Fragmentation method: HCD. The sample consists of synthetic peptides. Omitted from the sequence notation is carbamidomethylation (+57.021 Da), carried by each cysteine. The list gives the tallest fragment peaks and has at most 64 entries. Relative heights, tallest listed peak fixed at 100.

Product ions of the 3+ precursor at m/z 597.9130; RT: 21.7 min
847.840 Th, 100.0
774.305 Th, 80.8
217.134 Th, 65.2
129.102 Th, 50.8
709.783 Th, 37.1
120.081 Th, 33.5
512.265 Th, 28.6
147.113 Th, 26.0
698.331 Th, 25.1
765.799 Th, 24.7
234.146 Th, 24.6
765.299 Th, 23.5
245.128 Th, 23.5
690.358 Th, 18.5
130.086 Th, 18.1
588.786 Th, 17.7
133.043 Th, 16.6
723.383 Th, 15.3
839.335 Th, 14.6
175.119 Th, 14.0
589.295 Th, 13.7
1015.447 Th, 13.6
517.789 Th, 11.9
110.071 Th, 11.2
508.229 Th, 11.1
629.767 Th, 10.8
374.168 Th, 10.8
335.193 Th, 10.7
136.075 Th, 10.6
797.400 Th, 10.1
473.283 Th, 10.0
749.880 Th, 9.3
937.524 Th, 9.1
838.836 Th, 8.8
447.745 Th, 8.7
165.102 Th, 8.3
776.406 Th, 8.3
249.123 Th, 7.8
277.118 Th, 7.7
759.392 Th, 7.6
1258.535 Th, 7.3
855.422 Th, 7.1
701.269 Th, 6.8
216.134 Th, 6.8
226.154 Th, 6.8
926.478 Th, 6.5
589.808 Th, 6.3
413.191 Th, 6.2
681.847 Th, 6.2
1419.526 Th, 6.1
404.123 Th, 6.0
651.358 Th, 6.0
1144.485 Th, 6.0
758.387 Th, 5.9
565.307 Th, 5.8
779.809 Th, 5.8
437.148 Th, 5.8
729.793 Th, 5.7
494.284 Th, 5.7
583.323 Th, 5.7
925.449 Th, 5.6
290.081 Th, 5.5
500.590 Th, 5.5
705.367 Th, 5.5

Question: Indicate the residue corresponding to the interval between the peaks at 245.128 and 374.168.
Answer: A residue mass of 129.043, that of glutamate (E), matches the observed gap of 129.040.

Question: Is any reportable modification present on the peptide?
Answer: None to report.

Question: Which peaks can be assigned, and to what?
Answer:
ion	m/z
y1 +K	147.113
y2 +S	234.146
y3 +T	335.193
y7	855.422
y8 +C	1015.447
y8(2+)	508.229
y9 +E	1144.485
y10 +N	1258.535
y10(2+)	629.767
y11(2+) +C	709.783
y12(2+) +E	774.305
y13(2+) +F	847.840
b2 +PF	245.128
b3 +E	374.168
b12(2+)	779.809
y1-H2O	129.102
y1-NH3	130.086
y2-H2O	216.134
y11-NH3(2+)	701.269
y12-H2O(2+)	765.299
y12-NH3(2+)	765.799
y13-H2O(2+)	838.836
y13-NH3(2+)	839.335
a2	217.134
internal FT	249.123
internal FE	277.118
internal EC	290.081
internal ECN	404.123
internal FEC	437.148
F immonium	120.081
C(cam) immonium	133.043

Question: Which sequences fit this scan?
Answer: PFECNECGRCFTSK (confidence 99%)